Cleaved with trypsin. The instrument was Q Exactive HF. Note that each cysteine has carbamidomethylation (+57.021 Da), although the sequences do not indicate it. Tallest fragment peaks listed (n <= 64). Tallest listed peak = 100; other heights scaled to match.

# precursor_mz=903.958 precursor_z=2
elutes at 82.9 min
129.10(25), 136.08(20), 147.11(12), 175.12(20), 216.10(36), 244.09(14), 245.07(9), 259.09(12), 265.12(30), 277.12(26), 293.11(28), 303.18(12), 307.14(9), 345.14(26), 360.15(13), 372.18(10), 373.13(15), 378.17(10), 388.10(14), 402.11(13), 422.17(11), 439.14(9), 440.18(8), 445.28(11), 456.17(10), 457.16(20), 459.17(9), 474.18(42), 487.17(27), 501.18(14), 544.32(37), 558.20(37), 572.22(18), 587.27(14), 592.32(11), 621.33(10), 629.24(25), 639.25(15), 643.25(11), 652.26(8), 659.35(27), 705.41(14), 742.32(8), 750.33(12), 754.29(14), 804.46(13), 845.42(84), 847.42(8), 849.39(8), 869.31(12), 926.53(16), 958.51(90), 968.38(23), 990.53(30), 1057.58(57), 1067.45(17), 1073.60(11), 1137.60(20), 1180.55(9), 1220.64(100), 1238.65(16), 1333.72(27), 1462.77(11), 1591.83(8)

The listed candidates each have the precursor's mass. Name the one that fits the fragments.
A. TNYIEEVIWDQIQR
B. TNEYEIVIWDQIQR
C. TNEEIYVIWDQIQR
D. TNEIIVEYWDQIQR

The peptide is TNEEIYVIWDQIQR (C). The counts of b and y ions that match are 11 for A, 13 for B, 16 for C and 9 for D.

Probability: 99%
Fragment ions: y_9 at 1220.64 | y_7 at 958.51 | y_6 at 845.42 | y_8 at 1057.58 | b_4 at 474.18 | y_4 at 544.32 | b_2 at 216.10 | y_5 at 659.35 | y_10 at 1333.72 | b_3 at 345.14 | b_4-NH3 at 457.16 | y_1 at 175.12 | imm Y at 136.08 | int(NEE) at 373.13 | b_5 at 587.27 | int(NE) at 244.09 | int(EE) at 259.09 | y_2 at 303.18 | b_6 at 750.33 | y_11 at 1462.77 | b_4-H2O at 456.17 | int(EEI) at 372.18 | b_7 at 849.39
Looks chimeric with: EYFETFGEVLM(+15.99)AQVK (2+, m/z 903.94): y_1 at 147.11 | b_2 at 293.11 | b_3 at 440.18 | y_4 at 445.28 | y_5 at 592.32 | y_7 at 804.46 | y_9 at 990.53 | y_10 at 1137.60 | y_11 at 1238.65